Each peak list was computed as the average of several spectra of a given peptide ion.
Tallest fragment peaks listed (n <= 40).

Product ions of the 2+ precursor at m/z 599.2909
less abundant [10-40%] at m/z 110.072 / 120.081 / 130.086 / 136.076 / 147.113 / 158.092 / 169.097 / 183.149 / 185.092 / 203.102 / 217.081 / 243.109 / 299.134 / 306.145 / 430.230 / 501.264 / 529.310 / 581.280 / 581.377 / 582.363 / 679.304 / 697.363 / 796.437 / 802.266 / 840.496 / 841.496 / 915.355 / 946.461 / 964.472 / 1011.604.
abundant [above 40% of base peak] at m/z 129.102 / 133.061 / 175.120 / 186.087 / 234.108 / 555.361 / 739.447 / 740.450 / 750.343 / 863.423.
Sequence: KGSENYALTTN, confident
Chemical formula: C50H80N14O20; Intensity explained: 33%; Bonds covered: 5 of 10; Stretches of unproven order: K1-Y6
Matched peaks: 133.061 y1 | 234.108 y2 | 679.304 b6 | 750.343 b7 | 863.423 b8 | 964.472 b9 | 217.081 y2-NH3 | 430.230 y4-H2O | 501.264 y5-H2O | 169.097 b2-NH3 | 946.461 b9-H2O | 136.076 immonium Y

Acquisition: The sample was sourced from Escherichia coli. The fragmentation method was HCD.